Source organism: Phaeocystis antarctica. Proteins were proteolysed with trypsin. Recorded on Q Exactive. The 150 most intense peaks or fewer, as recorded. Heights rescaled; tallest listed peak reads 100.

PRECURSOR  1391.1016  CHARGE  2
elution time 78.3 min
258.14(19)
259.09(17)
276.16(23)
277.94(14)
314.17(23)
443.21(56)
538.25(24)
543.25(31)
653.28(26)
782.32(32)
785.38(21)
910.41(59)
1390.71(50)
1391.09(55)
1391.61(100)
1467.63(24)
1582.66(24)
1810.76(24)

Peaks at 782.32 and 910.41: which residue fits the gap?
Difference 128.09, in line with lysine (K) (residue mass 128.09).

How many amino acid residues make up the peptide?
Peptide length = 23 residues.

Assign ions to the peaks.
m/z 276.16: y2 +EK
m/z 538.25: y4 +FD
m/z 653.28: y5 +D
m/z 782.32: y6 +E
m/z 910.41: y7 +K
m/z 1467.63: y12
m/z 1582.66: y13 +D
m/z 1810.76: y15 +LD
m/z 314.17: b3 +ALE
m/z 443.21: b4 +E
m/z 785.38: b7 +VNE
m/z 258.14: y2-H2O
m/z 259.09: internal-EE

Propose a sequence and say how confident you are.
ALEEVNEWLDDNQDAEKEDFDEK
Match probability: 0.99

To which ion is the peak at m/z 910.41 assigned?
The identity of the m/z 910.41 peak is y7: the last 7 residues (KEDFDEK), charge 1+.

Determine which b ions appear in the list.
b3, b4 and b7.

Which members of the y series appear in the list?
y2, y4, y5, y6, y7, y12, y13 and y15.

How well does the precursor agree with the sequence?
Calc. m/z 1391.1041, error -1.8 ppm.